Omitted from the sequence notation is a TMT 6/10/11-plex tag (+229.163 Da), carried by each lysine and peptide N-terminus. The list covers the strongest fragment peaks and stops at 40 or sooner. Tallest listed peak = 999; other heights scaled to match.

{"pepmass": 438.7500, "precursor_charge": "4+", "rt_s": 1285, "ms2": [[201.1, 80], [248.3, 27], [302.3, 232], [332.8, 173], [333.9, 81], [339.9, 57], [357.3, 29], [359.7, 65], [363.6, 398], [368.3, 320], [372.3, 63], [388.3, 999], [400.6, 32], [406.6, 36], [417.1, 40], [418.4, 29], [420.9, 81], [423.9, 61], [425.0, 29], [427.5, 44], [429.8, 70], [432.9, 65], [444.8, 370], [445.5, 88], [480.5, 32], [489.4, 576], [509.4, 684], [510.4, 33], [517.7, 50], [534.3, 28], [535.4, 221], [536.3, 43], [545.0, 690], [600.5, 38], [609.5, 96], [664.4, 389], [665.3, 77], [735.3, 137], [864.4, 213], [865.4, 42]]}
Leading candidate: AAYEAELGDARK (prob. 0.99)
Formula: C71[13C]8H128N18[15N]2O24 | Precursor error: +5.1 ppm | Cleavages seen: 8 of 11 | Protein match: Prelamin-A/C (LMNA, P02545) | Measured neutral mass: 1750.971 Da | Residues whose order the peaks leave open: A1-A2, A10-K12
Fragment ions:
302.3	y3²⁺
332.8	b4²⁺
363.6	y8³⁺
368.3	b5²⁺
372.3	b2
388.3	y5²⁺
432.9	b6²⁺
444.8	y6²⁺
489.4	b7²⁺
509.4	y7²⁺
517.7	b8²⁺
535.4	b3
536.3	b3 M+1
545.0	y8²⁺
609.5	y9²⁺
664.4	b4
665.3	b4 M+1
735.3	b5
864.4	b6
865.4	b6 M+1

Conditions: The analysed material came from Homo sapiens. The study examines which biological processes MYDGF regulates in lung cells, following its identification as a candidate regulator in EGFR wild-type lung adenocarcinoma. Cells from a normal lung fibroblast line, an EGFR wild-type and an EGFR-mutant adenocarcinoma line were treated with control or MYDGF siRNA and compared by TMT 6-plex proteomics. All six runs are strong cation exchange fractions of one pooled TMT mix. Proteolytic enzyme: trypsin. Data were collected with CID fragmentation on Orbitrap Fusion Lumos. Low-resolution MS/MS; allow 0.5 m/z on fragment masses.